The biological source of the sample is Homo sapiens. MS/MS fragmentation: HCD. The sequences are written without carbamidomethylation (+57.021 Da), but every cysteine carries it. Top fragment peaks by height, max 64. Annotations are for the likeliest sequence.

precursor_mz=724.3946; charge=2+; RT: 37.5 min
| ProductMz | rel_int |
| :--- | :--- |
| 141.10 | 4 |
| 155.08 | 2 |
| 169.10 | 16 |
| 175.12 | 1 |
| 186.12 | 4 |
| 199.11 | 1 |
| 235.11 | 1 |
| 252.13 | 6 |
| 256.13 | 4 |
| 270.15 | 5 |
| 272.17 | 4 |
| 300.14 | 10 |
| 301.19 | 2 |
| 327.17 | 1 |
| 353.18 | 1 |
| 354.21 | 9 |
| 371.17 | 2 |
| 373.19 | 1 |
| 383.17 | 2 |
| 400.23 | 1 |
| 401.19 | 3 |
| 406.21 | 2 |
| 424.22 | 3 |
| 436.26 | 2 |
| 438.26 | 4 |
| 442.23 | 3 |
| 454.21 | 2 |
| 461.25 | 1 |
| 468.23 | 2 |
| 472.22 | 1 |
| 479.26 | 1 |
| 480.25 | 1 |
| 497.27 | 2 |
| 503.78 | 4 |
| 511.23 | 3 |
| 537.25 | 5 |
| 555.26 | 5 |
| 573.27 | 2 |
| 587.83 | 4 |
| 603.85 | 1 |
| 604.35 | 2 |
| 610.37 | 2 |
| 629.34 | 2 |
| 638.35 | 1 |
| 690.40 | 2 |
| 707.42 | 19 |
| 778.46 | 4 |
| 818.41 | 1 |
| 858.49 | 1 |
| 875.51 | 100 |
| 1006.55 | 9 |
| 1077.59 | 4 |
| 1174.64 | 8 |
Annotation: 141.10 -> PA-CO internal | 155.08 -> b2-H2O | 169.10 -> PA internal | 175.12 -> y1 | 199.11 -> TP internal | 252.13 -> TPA-H2O internal | 256.13 -> b3-H2O | 270.15 -> TPA internal | 272.17 -> y2 | 300.14 -> PAM internal | 353.18 -> b4-H2O | 371.17 -> AMPA internal | 400.23 -> y3 | 401.19 -> TPAM internal | 424.22 -> b5-H2O | 436.26 -> PPLQ internal | 438.26 -> y8++ | 442.23 -> b5 | 468.23 -> PAMPA internal | 503.78 -> y9++ | 555.26 -> b6-H2O | 573.27 -> b6 | 587.83 -> y11++ | 604.35 -> PAPPLQ internal | 610.37 -> y5 | 629.34 -> y12-H2O++ | 638.35 -> y12++ | 690.40 -> y6-NH3 | 707.42 -> y6 | 778.46 -> y7 | 858.49 -> y8-NH3 | 875.51 -> y8 | 1006.55 -> y9 | 1077.59 -> y10 | 1174.64 -> y11
Proposed peptide: ATTPAMPAPPLQPR - 99%
Modifications: none
Molecular formula: C64H106N18O18S
Mass error: +6.4 ppm
Matched intensity: 86%
Bonds covered: 11 of 13
From protein: Muscarinic acetylcholine receptor M4 (CHRM4, P08173)
Taxon: Homo sapiens
Observed mass: 1446.775 Da
Residues whose order the peaks leave open: A1-T2, P10-L11